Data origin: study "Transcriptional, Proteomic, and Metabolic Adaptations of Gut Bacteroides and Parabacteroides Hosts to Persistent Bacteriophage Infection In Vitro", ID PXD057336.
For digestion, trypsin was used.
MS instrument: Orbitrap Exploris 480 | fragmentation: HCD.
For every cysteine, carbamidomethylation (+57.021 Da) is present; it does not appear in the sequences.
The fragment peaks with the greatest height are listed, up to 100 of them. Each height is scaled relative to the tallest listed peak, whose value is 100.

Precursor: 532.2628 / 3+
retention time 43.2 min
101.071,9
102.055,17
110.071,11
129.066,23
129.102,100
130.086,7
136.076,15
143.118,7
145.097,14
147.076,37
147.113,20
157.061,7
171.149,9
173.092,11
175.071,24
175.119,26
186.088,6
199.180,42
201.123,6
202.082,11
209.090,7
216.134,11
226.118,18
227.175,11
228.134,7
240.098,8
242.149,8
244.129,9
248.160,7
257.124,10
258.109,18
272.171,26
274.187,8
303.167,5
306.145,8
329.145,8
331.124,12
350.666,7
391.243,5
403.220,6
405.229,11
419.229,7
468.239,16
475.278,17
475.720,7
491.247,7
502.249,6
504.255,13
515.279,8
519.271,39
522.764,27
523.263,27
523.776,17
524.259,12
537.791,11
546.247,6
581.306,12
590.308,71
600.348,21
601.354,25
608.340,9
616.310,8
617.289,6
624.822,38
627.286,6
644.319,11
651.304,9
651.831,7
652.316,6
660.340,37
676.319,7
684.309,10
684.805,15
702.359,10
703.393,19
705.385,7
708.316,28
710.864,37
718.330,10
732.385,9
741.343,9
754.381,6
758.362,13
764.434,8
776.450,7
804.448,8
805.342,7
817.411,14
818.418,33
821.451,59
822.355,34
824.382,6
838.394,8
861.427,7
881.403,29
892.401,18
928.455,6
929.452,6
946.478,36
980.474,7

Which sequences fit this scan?
SSTASSKQDIANMVR
Match probability: 0.90

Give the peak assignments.
  175.119 y1
  274.187 y2
  405.229 y3
  519.271 y4
  590.308 y5
  703.393 y6
  818.418 y7
  946.478 y8
  537.791 y9^2+
  581.306 y10^2+
  624.822 y11^2+
  660.340 y12^2+
  710.864 y13^2+
  754.381 y14^2+
  175.071 b2
  892.401 b9
  502.249 y4-NH3
  929.452 y8-NH3
  616.310 y11-NH3^2+
  651.831 y12-NH3^2+
  157.061 b2-H2O
  258.109 b3-H2O
  329.145 b4-H2O
  147.076 a2
  303.167 int(SSK)
  101.071 imm(Q)

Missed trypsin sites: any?
1 missed: after K7.

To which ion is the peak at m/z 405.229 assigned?
m/z 405.229: y3, the last 3 residues (MVR), charge 1+.